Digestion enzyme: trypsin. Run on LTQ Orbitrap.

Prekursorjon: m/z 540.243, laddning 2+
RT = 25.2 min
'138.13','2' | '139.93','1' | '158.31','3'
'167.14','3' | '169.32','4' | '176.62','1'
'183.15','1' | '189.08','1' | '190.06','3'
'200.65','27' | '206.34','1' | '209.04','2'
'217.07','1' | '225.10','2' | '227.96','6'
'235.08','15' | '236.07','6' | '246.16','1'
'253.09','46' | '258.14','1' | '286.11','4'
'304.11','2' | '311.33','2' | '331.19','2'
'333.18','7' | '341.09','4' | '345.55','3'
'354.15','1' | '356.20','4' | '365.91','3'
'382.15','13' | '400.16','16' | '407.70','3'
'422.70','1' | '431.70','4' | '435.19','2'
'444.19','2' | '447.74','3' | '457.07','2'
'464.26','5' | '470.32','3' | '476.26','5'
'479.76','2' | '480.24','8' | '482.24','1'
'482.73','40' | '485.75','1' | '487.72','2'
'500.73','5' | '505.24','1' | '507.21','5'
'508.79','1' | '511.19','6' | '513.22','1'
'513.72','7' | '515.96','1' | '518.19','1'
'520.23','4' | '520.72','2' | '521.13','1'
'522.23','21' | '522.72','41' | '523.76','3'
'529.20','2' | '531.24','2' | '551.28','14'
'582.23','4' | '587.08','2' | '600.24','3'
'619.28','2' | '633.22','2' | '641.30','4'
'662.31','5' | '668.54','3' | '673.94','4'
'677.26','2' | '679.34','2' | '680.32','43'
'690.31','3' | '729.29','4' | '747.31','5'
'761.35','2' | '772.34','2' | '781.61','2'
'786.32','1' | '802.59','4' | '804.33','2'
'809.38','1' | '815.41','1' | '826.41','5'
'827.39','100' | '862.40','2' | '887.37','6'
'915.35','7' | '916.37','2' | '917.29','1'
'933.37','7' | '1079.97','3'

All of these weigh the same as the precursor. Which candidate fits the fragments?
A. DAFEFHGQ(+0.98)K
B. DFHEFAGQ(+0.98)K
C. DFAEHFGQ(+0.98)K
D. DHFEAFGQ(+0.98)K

D (DHFEAFGQ(+0.98)K).

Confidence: 99%
Assigned peaks: [(225.10, "a2"), (235.08, "b2-H2O"), (253.09, "b2"), (258.14, "y2-H2O"), (333.18, "y3"), (382.15, "b3-H2O"), (400.16, "b3"), (480.24, "y4"), (482.73, "y8²⁺"), (511.19, "b4-H2O"), (529.20, "b4"), (531.24, "precursor-H2O²⁺"), (551.28, "y5"), (582.23, "b5-H2O"), (600.24, "b5"), (662.31, "y6-H2O"), (680.32, "y6"), (729.29, "b6-H2O"), (747.31, "b6"), (786.32, "b7-H2O"), (804.33, "b7"), (809.38, "y7-H2O"), (827.39, "y7"), (915.35, "b8-H2O"), (933.37, "b8")]